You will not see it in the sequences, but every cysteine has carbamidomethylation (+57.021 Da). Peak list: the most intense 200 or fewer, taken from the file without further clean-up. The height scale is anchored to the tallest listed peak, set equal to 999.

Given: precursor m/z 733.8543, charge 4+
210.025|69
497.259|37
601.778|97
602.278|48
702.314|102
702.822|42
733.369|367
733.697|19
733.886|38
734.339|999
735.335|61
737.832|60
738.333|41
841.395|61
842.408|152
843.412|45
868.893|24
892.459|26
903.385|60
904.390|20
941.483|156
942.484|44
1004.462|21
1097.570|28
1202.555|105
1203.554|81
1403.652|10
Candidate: LHVYSNAGVVGVDFAGGSPTYTQDGHQR (90%)
Mods: none
Chemical formula: C128H190N38O42
Calculated mass: 2931.3900 Da
Error: -0.6 ppm
Source protein: ATP-binding protein (PP_3024, Q88IH5)
Protein's organism: Pseudomonas putida
Neutral mass: 2931.388 Da
Order not shown by the fragments: L1-G8, V10-G11, D13-F14, G16-S18, P19-T20, T22-D24, G25-R28
Matched peaks:
| m/z | ion |
|---|---|
| 497.259 | y4 |
| 841.395 | y7 |
| 1004.462 | y8 |
| 1202.555 | y10 |
| 601.778 | y10^2+ |
| 1403.652 | y13 |
| 702.314 | y13^2+ |
| 737.832 | y14^2+ |
| 868.893 | y16^2+ |
| 842.408 | b8 |
| 941.483 | b9 |
| 1097.570 | b11 |
| 602.278 | y10^2+ 13C |
| 738.333 | y14^2+ 13C |
| 843.412 | b8 13C |
| 942.484 | b9 13C |
| 1203.554 | y10 13C |

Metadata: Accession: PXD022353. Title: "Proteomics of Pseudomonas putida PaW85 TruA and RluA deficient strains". The sample derives from Pseudomonas putida KT2440. Sample conditions: strain: PaW85 (KT2440 isogenic); material: whole cells; genotype: truA deletion; medium: M9 glucose + casamino acids; time: mid-log phase. The enzyme used for digestion was trypsin. Tandem mass spectra were obtained on LTQ Orbitrap XL.